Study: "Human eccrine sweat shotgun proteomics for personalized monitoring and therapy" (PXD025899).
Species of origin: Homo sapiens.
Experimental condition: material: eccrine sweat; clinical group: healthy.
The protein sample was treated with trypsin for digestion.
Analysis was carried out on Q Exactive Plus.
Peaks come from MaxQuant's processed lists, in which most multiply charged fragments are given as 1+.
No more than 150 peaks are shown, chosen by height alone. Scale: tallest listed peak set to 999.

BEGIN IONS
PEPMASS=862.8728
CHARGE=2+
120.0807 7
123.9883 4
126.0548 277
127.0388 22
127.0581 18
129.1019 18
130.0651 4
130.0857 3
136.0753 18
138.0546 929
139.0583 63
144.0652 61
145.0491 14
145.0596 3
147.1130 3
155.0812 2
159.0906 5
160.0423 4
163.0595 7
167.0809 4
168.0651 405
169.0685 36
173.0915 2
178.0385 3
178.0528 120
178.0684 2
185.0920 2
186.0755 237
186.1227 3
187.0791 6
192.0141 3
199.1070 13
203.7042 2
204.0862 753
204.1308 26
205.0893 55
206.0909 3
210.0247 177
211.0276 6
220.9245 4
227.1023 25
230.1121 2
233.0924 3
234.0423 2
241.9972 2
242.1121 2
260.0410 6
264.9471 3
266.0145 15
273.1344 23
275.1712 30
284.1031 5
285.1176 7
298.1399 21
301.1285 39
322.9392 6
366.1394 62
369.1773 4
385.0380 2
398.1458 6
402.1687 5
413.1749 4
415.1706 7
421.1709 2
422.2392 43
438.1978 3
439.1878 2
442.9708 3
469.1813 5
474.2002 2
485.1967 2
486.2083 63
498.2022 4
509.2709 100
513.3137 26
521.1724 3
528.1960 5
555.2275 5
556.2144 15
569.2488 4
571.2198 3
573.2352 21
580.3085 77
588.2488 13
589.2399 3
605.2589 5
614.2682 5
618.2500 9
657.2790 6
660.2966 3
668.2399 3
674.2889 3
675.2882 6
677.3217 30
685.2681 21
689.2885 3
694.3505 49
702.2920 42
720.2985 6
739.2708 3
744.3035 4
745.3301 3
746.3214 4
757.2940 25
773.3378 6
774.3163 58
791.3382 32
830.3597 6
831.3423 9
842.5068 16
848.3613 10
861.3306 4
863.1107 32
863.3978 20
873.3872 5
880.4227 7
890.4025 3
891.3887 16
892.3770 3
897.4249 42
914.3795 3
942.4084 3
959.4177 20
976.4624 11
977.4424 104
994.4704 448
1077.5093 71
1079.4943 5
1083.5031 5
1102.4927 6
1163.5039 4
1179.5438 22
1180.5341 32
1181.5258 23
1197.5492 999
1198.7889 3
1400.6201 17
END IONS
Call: NWN[Glycan:HexNAc2Hex2]ASFAGK
Match probability: 0.90
Monoisotopic mass: 1723.7312 Da
Share of listed intensity explained: 75%
Bond coverage: 6 of 8
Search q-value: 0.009
From protein: Carboxypeptidase A4 (CPA4, Q9UI42)
Taxon: Homo sapiens
Measured neutral mass: 1723.731 Da
Order not shown by the fragments: N1-W2, G8-K9
Annotation:
- Y1, 1197.5492
- HexNAc fragment, 138.0546
- HexNAc, 204.0862
- Y0, 994.4704
- HexNAc-2H2O, 168.0651
- HexNAc-H2O, 186.0755
- y(5), 509.2709
- y(6), 580.3085
- HexNAc fragment iso1, 139.0583
- b(4), 486.2083
- HexHexNAc, 366.1394
- HexNAc fragment, 144.0652
- b(7)-NH3, 774.3163
- HexNAc iso1, 205.0893
- y(7), 694.3505
- y(4), 422.2392
- b(6)-H2O, 702.2920
- b(2), 301.1285
- HexNAc-2H2O iso1, 169.0685
- b(7), 791.3382
- y(7)-NH3, 677.3217
- y(3), 275.1712
- y(2), 204.1308
- a(2), 273.1344
- b(5), 573.2352
- y(1)-H2O, 129.1019
- Y2, 1400.6201
- b(5)-NH3, 556.2144
- HexNAc-H2O iso1, 187.0791
- y(2)-H2O, 186.1227
- HexNAc iso2, 206.0909